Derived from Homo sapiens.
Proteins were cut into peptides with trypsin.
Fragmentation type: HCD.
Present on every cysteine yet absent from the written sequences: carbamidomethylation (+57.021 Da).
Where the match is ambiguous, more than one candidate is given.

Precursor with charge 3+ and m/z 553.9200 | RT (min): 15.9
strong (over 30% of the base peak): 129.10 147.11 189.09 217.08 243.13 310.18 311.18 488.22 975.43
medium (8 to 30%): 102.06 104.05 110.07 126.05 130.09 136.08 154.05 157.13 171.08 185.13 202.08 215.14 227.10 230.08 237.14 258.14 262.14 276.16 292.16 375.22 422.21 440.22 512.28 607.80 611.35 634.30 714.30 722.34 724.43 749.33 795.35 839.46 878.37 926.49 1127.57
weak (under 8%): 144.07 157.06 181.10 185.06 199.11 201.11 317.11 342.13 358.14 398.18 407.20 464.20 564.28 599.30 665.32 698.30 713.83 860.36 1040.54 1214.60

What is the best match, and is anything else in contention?
SENN[Deamidated]SSNSDIVHVEK
Certainty: 90%
Alternative assignments: SEN[Deamidated]NSSNSDIVHVEK [5%]

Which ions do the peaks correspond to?
147.11 y1
276.16 y2
375.22 y3
512.28 y4
611.35 y5
724.43 y6
839.46 y7
926.49 y8
1040.54 y9
1127.57 y10
564.28 y10++
1214.60 y11
607.80 y11++
665.32 y12++
722.34 y13++
217.08 b2
129.10 y1-H2O
130.09 y1-NH3
258.14 y2-H2O
713.83 y13-NH3++
189.09 a2
317.11 internal-NN[Deamidated]S
102.06 Imm-E
110.07 Imm-H

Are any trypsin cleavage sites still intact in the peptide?
It has none.

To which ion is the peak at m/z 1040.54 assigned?
Peak at m/z 1040.54, assigned y9: the last 9 residues (NSDIVHVEK), charge 1+.